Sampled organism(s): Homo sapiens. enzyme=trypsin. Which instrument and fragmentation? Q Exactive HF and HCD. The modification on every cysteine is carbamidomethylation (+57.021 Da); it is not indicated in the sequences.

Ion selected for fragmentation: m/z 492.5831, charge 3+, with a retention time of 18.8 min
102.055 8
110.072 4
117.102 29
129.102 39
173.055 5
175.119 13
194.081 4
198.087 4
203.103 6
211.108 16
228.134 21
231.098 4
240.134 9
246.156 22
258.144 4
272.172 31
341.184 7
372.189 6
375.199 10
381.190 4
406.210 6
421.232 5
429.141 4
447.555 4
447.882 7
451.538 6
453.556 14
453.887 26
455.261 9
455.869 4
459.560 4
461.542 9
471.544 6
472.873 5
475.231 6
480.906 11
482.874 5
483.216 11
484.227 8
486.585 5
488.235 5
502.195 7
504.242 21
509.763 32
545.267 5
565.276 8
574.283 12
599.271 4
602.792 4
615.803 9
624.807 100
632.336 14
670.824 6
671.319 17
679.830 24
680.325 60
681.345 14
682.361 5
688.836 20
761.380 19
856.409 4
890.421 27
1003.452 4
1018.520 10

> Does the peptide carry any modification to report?
No, nothing to report.

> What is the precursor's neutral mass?
1474.727 Da, the result of (m/z minus 1.00728) times 3.

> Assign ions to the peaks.
102.055 = imm(E); 175.119 = y1; 203.103 = internal TE-CO; 211.108 = b2-NH3; 228.134 = b2; 231.098 = internal TE; 240.134 = internal EK-H2O; 246.156 = y2; 258.144 = internal EK; 372.189 = y6-H2O++; 375.199 = y3; 381.190 = y6++; 459.560 = y11+++; 486.585 = precursor-H2O+++; 488.235 = internal TEKE; 504.242 = y4; 509.763 = y8++; 565.276 = y9-H2O++; 574.283 = y9++; 624.807 = y10++; 632.336 = y5; 679.830 = y11-H2O++; 680.325 = y11-NH3++; 688.836 = y11++; 761.380 = y6; 890.421 = y7; 1018.520 = y8

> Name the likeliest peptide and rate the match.
VQTEKEEKEEAR (secure)